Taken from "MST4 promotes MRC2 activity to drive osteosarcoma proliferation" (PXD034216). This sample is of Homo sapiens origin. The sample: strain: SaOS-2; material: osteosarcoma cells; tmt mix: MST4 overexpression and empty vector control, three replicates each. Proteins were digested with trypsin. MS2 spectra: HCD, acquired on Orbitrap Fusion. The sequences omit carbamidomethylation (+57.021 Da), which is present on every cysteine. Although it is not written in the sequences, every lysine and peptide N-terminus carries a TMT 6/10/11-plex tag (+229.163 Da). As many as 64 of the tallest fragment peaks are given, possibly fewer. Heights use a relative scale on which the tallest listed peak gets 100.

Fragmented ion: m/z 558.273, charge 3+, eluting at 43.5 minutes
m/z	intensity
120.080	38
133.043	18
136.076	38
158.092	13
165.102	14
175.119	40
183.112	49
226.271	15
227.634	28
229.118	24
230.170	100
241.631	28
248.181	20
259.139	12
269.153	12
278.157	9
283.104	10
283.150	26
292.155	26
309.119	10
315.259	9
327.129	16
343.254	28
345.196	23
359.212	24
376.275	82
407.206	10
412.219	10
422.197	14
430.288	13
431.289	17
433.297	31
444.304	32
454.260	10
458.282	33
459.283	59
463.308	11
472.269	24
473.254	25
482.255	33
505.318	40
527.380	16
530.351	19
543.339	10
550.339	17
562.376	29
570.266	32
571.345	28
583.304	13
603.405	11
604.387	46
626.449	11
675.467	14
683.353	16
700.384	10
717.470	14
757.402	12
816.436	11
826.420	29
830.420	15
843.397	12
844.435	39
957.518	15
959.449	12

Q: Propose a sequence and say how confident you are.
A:
  DHTMEFIYMTR [almost certain, 99%]

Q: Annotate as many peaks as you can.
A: imm F = 120.080; imm Y = 136.076; y1-NH3 = 158.092; y1 = 175.119; whole tag = 230.170; b2^2 = 241.631; y2-NH3 = 259.139; b3-H2O^2 = 283.150; b3^2 = 292.155; b1 = 345.196; y3 = 407.206; b5^2 = 422.197; a2 = 454.260; b2 = 482.255; y4 = 570.266; b3 = 583.304; y5 = 683.353; y6 = 830.420